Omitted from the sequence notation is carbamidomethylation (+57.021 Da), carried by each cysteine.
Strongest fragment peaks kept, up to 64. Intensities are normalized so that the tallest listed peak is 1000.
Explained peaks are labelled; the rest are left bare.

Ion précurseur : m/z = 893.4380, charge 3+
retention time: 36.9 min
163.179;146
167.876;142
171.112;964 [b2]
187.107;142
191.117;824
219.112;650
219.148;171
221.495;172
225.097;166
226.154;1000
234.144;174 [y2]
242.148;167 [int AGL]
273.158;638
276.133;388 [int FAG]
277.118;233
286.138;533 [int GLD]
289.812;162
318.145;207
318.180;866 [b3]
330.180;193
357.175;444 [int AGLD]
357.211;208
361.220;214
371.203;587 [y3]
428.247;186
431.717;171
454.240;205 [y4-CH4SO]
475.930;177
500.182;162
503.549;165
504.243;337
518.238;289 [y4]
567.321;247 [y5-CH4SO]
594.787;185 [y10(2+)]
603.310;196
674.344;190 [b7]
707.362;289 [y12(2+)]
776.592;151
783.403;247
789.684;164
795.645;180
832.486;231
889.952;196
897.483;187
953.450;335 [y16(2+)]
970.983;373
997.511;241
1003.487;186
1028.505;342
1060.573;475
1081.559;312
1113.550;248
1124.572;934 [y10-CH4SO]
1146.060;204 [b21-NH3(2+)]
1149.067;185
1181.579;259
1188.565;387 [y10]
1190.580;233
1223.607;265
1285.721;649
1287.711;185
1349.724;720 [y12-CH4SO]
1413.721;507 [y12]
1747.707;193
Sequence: VAFAGLDVFESEPKPEM[+15.9949]AILM[+15.9949]HSK (fairly high)
Modifications: oxidation on M17 and oxidation on M21
Formula: C120H188N28O37S2
Intensity explained: 41%
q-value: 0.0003
From protein: D-isomer specific 2-hydroxyacid dehydrogenase, NAD-binding (Fjoh_2461, A5FH27)
Residues: 262-285
Observed mass: 2677.292 Da

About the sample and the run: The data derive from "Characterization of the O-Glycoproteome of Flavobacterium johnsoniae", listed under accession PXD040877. The analysed material came from Flavobacterium johnsoniae UW101. Sample details: strain: UW101; material: soluble fraction; extract: SDS-PAGE gel bands, trypsin digest. Proteins were subjected to digestion with trypsin. Acquisition instrument: Orbitrap Fusion Lumos.